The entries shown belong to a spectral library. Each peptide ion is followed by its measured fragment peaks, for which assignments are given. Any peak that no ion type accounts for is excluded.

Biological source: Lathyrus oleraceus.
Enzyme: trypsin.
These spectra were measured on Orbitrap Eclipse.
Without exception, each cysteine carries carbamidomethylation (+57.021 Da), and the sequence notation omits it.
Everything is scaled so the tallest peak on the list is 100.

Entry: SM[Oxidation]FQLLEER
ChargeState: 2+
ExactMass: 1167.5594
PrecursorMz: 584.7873
mz: [86.096, 120.081, 171.076, 175.119, 235.075, 276.135, 304.162, 318.145, 382.143, 389.219, 433.205, 510.202, 546.288, 552.788, 623.285, 659.372, 769.419, 770.404, 787.430, 934.497]
relInt: [5, 6, 11, 9, 27, 7, 17, 4, 8, 3, 13, 4, 26, 14, 2, 40, 4, 8, 32, 100]
ann: ["imm(L/I)", "imm(F)", "b2-CH4SO", "y1", "b2", "internal FQ", "y2", "b3-CH4SO", "b3", "internal FQL", "y3", "b4", "y4", "parent-CH4SO²⁺", "b5", "y5", "y6-H2O", "y6-NH3", "y6", "y7"]
Posterior probability: 0.99

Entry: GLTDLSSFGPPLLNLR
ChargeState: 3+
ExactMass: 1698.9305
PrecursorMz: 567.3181
mz: [120.080, 143.117, 171.113, 175.118, 201.122, 217.082, 288.200, 330.163, 363.237, 369.179, 402.246, 411.763, 500.267, 515.328, 628.413, 656.323, 725.467, 822.520, 860.420, 879.540, 1026.602, 1113.640, 1200.672]
relInt: [24, 28, 3, 7, 5, 5, 3, 4, 10, 3, 9, 42, 3, 18, 16, 4, 100, 36, 8, 35, 9, 7, 5]
ann: ["imm(F)", "a2", "b2", "y1", "internal LS", "internal TD", "y2", "internal LTD", "y6²⁺", "b4-H2O", "y3", "y7²⁺", "b5", "y4", "y5", "b7-H2O", "y6", "y7", "b9-H2O", "y8", "y9", "y10", "y11"]
Posterior probability: 0.99

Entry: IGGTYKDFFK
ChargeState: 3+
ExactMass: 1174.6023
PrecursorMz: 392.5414
mz: [84.080, 86.096, 120.080, 129.102, 130.086, 136.075, 147.112, 198.087, 216.098, 235.108, 244.129, 263.102, 292.166, 294.181, 407.195, 424.222, 441.250, 474.745, 494.252, 503.255, 522.762, 531.766, 538.267, 556.278, 684.372, 847.436]
relInt: [51, 99, 89, 100, 60, 66, 59, 8, 14, 14, 8, 7, 13, 34, 10, 15, 30, 9, 9, 10, 13, 26, 14, 45, 49, 32]
ann: ["imm(K-NH3)", "imm(L/I)", "imm(F)", "y1-H2O", "y1-NH3", "imm(Y)", "y1", "internal GGT-H2O", "internal GGT", "internal DF-CO", "internal KD", "internal DF", "internal YK", "y2", "internal YKD", "y6²⁺", "y3", "y7²⁺", "y8-H2O²⁺", "y8²⁺", "y9-H2O²⁺", "y9²⁺", "y4-H2O", "y4", "y5", "y6"]
Posterior probability: 0.99

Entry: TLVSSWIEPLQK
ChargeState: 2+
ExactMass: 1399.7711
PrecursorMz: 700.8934
mz: [159.091, 187.144, 215.139, 314.209, 339.204, 485.309, 596.341, 614.353, 727.439, 913.505, 1000.546, 1087.578, 1186.640]
relInt: [6, 100, 57, 8, 14, 76, 17, 19, 26, 14, 21, 56, 28]
ann: ["imm(W)", "a2", "b2", "b3", "internal PLQ", "y4", "y5-H2O", "y5", "y6", "y7", "y8", "y9", "y10"]
Posterior probability: 0.99

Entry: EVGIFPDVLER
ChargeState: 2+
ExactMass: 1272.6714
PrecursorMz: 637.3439
mz: [120.081, 175.119, 201.124, 211.108, 229.119, 268.130, 286.140, 312.157, 364.702, 371.230, 381.214, 399.225, 417.246, 438.236, 516.315, 614.313, 631.342, 711.370, 728.395, 857.448, 858.435, 875.463, 988.546, 1045.568]
relInt: [14, 8, 34, 17, 6, 9, 15, 2, 13, 8, 10, 5, 4, 9, 24, 2, 8, 3, 100, 2, 3, 94, 7, 49]
ann: ["imm(F)", "y1", "a2", "b2-H2O", "b2", "b3-H2O", "b3", "internal PDV", "y6²⁺", "a4", "b4-H2O", "b4", "y3", "y7²⁺", "y4", "y5-NH3", "y5", "y6-NH3", "y6", "b8", "y7-NH3", "y7", "y8", "y9"]
Posterior probability: 0.99

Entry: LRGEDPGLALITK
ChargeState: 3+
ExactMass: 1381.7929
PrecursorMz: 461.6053
mz: [129.102, 130.086, 147.113, 157.133, 185.128, 230.150, 248.161, 253.166, 286.146, 298.213, 334.673, 355.234, 361.245, 363.183, 399.260, 406.767, 456.257, 474.329, 545.366, 553.272, 571.284, 658.449, 697.362, 707.345, 715.471, 725.357, 838.441, 909.478]
relInt: [9, 5, 10, 10, 8, 6, 33, 4, 5, 8, 4, 4, 17, 10, 5, 9, 9, 18, 45, 10, 100, 16, 9, 4, 22, 84, 8, 6]
ann: ["y1-H2O", "y1-NH3", "y1", "internal LA-CO", "internal LA", "y2-H2O", "y2", "b2-NH3", "b5²⁺", "internal LAL", "b6²⁺", "internal GLAL", "y3", "b7²⁺", "internal ALIT", "y8²⁺", "b4", "y4", "y5", "b5-H2O", "b5", "y6", "a7", "b7-H2O", "y7", "b7", "b8", "b9"]
Posterior probability: 0.99